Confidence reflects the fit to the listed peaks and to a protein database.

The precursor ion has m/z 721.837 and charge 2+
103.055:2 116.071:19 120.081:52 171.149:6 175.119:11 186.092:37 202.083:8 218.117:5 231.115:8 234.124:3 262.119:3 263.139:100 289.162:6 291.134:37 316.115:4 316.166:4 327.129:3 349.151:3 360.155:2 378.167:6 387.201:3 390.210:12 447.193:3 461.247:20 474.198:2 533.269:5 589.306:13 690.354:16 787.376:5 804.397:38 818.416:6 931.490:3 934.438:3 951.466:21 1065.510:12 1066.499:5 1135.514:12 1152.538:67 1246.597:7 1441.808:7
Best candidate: FE(+14.02)SNFNTQATNR
Confidence in the match: 0.90
PTMs: methylation on E2 | Formula: C61H91N19O22 | Calculated mass: 1441.6586 Da | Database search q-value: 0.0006 | Source protein: Lysozyme C (LYZ, P00698) | Location: 52-63 | Taxon: Gallus gallus | Neutral mass: 1441.659 Da
Ions assigned: 120.081 is imm(F), 175.119 is y1, 202.083 is int. SN, 234.124 is int. NF-CO, 262.119 is int. NF, 263.139 is a2, 289.162 is y2, 291.134 is b2, 349.151 is int. SNF, 360.155 is b3-H2O, 378.167 is b3, 390.210 is y3, 461.247 is y4, 474.198 is b4-H2O, 589.306 is y5, 690.354 is y6, 787.376 is y7-NH3, 804.397 is y7, 934.438 is y8-NH3, 951.466 is y8, 1065.510 is y9, 1135.514 is y10-NH3, 1152.538 is y10

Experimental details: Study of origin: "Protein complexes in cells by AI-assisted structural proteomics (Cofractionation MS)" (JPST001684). Taxonomy: Bacillus subtilis subsp. subtilis str. 168. Experimental condition: strain: 168. Digestion enzyme: trypsin. Analysis was carried out on Q Exactive.